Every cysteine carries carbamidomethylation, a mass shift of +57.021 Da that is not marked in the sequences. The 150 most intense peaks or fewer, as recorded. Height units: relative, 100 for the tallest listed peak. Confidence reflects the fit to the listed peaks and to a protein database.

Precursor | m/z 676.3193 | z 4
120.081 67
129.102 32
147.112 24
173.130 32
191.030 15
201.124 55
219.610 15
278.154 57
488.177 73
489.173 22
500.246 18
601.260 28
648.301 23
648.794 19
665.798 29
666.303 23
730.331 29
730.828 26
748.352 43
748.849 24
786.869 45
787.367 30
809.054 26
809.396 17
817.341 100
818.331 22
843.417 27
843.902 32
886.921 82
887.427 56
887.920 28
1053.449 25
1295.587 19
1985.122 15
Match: [Gln->pyro-Glu]-QDFNITDISLLEHRLECGANDMK, highly likely
PTMs: cyclisation to pyroglutamate on the N-terminus
Calculated mass: 2701.2476 Da
Error: +0.2 ppm
Share of listed intensity explained: 73%
Bond coverage: 10 of 22
Protein's organism: Homo sapiens
Stretches of unproven order: Q1-N4, T6-D7, H13-D21
Peaks accounted for: 147.112 [y1], 278.154 [y2], 665.798 [y11²⁺], 730.331 [y12²⁺], 786.869 [y13²⁺], 843.417 [y14²⁺], 886.921 [y15²⁺], 488.177 [b4], 601.260 [b5], 817.341 [b7], 809.054 [b21³⁺], 129.102 [y1-H2O], 173.130 [IS-CO internal], 201.124 [IS internal], 120.081 [imm F], 666.303 [y11²⁺ 13C], 730.828 [y12²⁺ 13C], 787.367 [y13²⁺ 13C], 809.396 [b21³⁺ 13C], 887.427 [y15²⁺ 13C]

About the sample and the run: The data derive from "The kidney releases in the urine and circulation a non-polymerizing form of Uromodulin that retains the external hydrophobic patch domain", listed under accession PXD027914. The sample was obtained from Homo sapiens. The protease used was trypsin. MS2 fragmentation method: HCD.